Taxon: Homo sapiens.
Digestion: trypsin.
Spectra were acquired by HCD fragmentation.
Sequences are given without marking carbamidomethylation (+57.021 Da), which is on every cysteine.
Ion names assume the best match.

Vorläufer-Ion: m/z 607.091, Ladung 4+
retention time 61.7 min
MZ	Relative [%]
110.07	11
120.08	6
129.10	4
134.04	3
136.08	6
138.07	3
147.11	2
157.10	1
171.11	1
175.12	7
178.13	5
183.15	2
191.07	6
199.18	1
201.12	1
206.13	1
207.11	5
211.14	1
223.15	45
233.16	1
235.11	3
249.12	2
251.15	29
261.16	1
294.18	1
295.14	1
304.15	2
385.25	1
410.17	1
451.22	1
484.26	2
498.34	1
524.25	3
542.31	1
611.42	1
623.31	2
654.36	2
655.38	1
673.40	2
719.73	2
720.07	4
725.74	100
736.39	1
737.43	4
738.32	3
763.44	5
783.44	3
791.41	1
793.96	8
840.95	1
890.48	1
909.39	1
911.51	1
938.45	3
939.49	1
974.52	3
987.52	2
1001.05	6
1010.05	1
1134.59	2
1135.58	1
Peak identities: 175.12 = y1 +R | 783.44 = y12 2+ | 840.95 = y13 2+ +D | 725.74 = y18 3+ | 763.44 = y19 3+ +I | 251.15 = b2 +HI | 542.31 = y4-NH3 | 655.38 = y5-NH3 | 911.51 = y7-NH3 | 974.52 = y16-NH3 2+ | 223.15 = a2 | 183.15 = internal IP-CO | 211.14 = internal IP | 233.16 = internal FI-CO | 261.16 = internal FI | 110.07 = immonium H | 120.08 = immonium F | 136.08 = immonium Y
Ranking:
* HIPIAGRDITYFIQQLLRDR | 0.90
Modified residues: none
Calculated monoisotopic mass: 2424.3390 Da
Matched intensity: 69%